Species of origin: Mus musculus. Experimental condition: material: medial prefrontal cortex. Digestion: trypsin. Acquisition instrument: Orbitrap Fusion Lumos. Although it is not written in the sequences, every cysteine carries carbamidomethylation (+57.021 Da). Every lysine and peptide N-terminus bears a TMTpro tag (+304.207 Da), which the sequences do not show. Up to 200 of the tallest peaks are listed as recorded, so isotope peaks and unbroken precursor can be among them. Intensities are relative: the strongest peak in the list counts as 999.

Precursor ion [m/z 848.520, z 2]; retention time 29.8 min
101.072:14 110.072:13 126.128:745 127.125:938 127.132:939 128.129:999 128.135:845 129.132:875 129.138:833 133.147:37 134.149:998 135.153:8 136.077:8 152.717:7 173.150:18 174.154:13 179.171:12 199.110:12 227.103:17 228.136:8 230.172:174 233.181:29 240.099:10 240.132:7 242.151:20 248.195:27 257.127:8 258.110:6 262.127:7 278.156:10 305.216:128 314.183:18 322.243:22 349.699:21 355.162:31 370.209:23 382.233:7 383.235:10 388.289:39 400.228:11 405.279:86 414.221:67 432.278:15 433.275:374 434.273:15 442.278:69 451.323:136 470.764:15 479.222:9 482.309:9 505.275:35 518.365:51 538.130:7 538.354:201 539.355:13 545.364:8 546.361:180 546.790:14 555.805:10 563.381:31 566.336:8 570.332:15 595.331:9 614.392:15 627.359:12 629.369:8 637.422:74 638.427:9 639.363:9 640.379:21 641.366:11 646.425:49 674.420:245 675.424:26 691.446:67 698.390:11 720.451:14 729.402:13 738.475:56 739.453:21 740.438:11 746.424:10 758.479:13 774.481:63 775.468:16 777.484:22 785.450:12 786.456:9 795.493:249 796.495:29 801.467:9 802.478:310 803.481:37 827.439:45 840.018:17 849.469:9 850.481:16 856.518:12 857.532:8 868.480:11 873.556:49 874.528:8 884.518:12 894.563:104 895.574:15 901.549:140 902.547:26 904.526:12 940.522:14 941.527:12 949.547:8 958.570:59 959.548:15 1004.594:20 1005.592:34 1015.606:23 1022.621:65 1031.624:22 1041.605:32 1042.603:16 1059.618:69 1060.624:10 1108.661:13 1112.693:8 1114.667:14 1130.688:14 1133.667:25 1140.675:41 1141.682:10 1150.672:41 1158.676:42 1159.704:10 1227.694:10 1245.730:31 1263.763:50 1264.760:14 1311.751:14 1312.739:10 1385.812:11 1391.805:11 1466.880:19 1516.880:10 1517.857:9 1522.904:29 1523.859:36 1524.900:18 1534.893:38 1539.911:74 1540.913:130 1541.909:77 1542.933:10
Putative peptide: QLQQVGTVSK
Confidence: very high
PTMs: only the fixed ones
Elemental formula: C62[13C]14H132N16[15N]4O22
Cleavages seen: 9 of 9
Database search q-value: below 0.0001
Organism: Mus musculus
Observed mass: 1695.025 Da
Order not fixed by the main ion series: none
What each peak is: 451.323 = y1; 538.354 = y2; 637.422 = y3; 738.475 = y4; 795.493 = y5; 894.563 = y6; 1022.621 = y7; 1150.672 = y8; 1263.763 = y9; 433.275 = b1; 546.361 = b2; 674.420 = b3; 802.478 = b4; 901.549 = b5; 958.570 = b6; 1059.618 = b7; 1158.676 = b8; 1245.730 = b9; 777.484 = y5-H2O; 1005.592 = y7-NH3; 785.450 = b4-NH3; 884.518 = b5-NH3; 1041.605 = b7-H2O; 1140.675 = b8-H2O; 405.279 = a1; 518.365 = a2; 646.425 = a3; 774.481 = a4; 873.556 = a5; 1031.624 = a7; 1130.688 = a8; 228.136 = internal QV; 242.151 = internal LQ; 257.127 = internal QQ; 370.209 = internal LQQ; 101.072 = immonium Q; 305.216 = cleaved tag; 126.128 = reporter; 127.125 = reporter; 127.132 = reporter; 128.129 = reporter; 128.135 = reporter; 129.132 = reporter; 129.138 = reporter; 133.147 = reporter; 134.149 = reporter; 135.153 = reporter; 539.355 = y2 iso1; 638.427 = y3 iso1; 675.424 = b3 iso1; 786.456 = b4-NH3 iso1; 796.495 = y5 iso1; 803.481 = b4 iso1; 895.574 = y6 iso1; 902.547 = b5 iso1; 1042.603 = b7-H2O iso1; 1060.624 = b7 iso1; 1141.682 = b8-H2O iso1; 1264.760 = y9 iso1